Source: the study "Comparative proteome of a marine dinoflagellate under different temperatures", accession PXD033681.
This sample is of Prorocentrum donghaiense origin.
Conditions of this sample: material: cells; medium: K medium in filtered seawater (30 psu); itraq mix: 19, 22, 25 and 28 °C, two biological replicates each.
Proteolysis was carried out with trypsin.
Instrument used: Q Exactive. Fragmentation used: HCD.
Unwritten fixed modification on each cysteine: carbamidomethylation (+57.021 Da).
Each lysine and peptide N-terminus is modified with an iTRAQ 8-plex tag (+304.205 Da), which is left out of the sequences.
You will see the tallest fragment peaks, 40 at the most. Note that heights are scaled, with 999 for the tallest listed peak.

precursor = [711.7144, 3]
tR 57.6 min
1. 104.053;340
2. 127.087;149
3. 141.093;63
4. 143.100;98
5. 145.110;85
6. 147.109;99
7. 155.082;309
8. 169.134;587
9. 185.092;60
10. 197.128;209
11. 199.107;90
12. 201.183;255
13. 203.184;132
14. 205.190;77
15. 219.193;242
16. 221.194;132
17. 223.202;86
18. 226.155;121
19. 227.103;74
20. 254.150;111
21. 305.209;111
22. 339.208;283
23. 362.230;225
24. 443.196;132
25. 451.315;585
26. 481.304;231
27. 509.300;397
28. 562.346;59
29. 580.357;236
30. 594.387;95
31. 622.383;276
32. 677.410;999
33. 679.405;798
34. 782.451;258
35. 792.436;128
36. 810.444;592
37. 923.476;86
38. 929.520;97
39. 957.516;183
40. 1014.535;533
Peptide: GFLGMFGPVMDPEK
Match confidence: very strong
Other contenders: -
PTMs: only the fixed ones
Molecular formula: C84[13C]14H153N21[15N]2O25S2
Theoretical neutral mass: 2132.1260 Da
Backbone bonds with an ion: 12 of 13
Observed mass: 2132.121 Da
Order taken from the database: P8-V9
Assigned peaks: {"451.315": "y(1)", "580.357": "y(2)", "677.410": "y(3)", "339.208": "y(3) 2+", "792.436": "y(4)", "923.476": "y(5)", "362.230": "b(1)", "509.300": "b(2)", "622.383": "b(3)", "679.405": "b(4)", "810.444": "b(5)", "957.516": "b(6)", "1014.535": "b(7)", "562.346": "y(2)-H2O", "481.304": "a(2)", "594.387": "a(3)", "782.451": "a(5)", "929.520": "a(6)", "127.087": "int GP-CO", "155.082": "int GP", "169.134": "int PV-CO", "197.128": "int PV", "199.107": "int PE-CO", "227.103": "int PE", "254.150": "int GPV", "443.196": "int PVMD", "104.053": "immonium M", "305.209": "cleaved tag"}